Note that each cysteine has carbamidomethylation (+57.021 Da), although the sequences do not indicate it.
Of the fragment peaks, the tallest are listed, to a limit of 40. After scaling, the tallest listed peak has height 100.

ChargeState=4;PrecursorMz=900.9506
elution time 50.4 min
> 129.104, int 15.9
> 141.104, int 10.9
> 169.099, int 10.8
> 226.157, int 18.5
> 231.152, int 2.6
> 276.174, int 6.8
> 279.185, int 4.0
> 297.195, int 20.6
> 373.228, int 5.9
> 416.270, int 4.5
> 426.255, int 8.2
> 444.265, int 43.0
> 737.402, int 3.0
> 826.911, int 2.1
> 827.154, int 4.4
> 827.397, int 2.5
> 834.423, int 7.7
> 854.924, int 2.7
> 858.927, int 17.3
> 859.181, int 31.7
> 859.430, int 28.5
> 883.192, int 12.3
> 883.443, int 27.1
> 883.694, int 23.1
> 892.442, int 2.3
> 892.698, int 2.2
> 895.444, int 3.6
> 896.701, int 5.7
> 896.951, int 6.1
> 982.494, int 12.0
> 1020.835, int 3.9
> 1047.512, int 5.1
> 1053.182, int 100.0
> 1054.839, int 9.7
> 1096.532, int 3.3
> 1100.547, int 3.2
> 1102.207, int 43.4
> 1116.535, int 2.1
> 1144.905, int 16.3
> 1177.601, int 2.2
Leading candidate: APKFPDSVEELRAAGNESFRNGQYAEASALYGR
P(correct): 0.90
Modified residues: none; Chemical formula: C157H238N46O52; Precursor error: +9.4 ppm; Matched intensity: 90%; Precursor neutral mass: 3599.773 Da
Peak assignments: 737.402 y7, 895.444 y16^2, 1116.535 y21^2, 982.494 y27^3, 1020.835 y28^3, 1053.182 y29^3, 1102.207 y30^3, 826.911 y30^4, 1144.905 y31^3, 858.927 y31^4, 883.192 y32^4, 169.099 b2, 297.195 b3, 444.265 b4, 1100.547 b10, 834.423 b23^3, 279.185 b3-H2O, 426.255 b4-H2O, 141.104 a2, 416.270 a4, 896.701 prec-NH3^4, 226.157 PK internal, 276.174 KF internal, 373.228 PKF internal, 859.181 y31^4 M+1, 859.430 y31^4 M+2, 883.443 y32^4 M+1, 883.694 y32^4 M+2, 896.951 prec-NH3^4 M+1

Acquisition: The material is from Homo sapiens. Protease: trypsin. Ions fragmented via HCD.